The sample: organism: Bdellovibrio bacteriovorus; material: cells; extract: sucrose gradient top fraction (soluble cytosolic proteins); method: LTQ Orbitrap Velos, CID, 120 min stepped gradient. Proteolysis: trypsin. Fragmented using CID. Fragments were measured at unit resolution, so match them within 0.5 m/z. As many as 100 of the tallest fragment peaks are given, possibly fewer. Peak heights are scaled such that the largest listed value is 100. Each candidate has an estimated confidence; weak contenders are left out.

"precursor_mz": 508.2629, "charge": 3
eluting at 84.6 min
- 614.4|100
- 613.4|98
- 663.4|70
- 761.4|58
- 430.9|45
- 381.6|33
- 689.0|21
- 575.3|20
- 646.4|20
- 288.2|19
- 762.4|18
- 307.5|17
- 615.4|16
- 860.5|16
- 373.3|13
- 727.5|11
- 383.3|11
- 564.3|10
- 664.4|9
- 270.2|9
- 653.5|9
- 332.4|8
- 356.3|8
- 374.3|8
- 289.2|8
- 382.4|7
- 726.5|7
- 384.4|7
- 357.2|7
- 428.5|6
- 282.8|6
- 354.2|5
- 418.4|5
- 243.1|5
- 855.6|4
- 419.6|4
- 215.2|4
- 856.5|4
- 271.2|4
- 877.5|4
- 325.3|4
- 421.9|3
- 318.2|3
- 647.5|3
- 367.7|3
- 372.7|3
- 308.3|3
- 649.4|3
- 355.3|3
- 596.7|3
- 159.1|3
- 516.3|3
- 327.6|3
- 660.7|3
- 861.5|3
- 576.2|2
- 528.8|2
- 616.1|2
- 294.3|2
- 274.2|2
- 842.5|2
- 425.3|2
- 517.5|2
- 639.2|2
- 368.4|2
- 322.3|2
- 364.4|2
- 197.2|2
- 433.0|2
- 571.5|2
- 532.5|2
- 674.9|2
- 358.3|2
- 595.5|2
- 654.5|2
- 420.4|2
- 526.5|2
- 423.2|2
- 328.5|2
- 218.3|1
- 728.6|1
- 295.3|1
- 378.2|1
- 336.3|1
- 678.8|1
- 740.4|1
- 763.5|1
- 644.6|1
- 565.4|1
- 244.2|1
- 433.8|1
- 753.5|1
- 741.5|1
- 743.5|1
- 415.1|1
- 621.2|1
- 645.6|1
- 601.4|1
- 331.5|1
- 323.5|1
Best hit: THDIPVVDADEIAK, probability 0.99
Molecular formula: C66H107N17O24
Precursor error: -0.4 ppm
Intensity explained: 42%
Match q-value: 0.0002
Source protein: Dephospho-CoA kinase (coaE, Q6MIK8)
Location: 23-36
Organism: Bdellovibrio bacteriovorus
Observed mass: 1521.767 Da
Annotated peaks: 288.2 is y5(2+), 332.4 is b6(2+), 354.2 is b3, 381.6 is b7(2+) or y7(2+), 430.9 is y8(2+), 528.8 is y10(2+), 564.3 is b5, 565.4 is b5 isotope, 575.3 is y5, 576.2 is y5 isotope, 646.4 is y6, 647.5 is y6 isotope, 653.5 is b12(2+), 663.4 is b6, 664.4 is b6 isotope, 689.0 is b13(2+), 761.4 is y7, 842.5 is y8-H2O, 860.5 is y8, 861.5 is y8 isotope, 877.5 is b8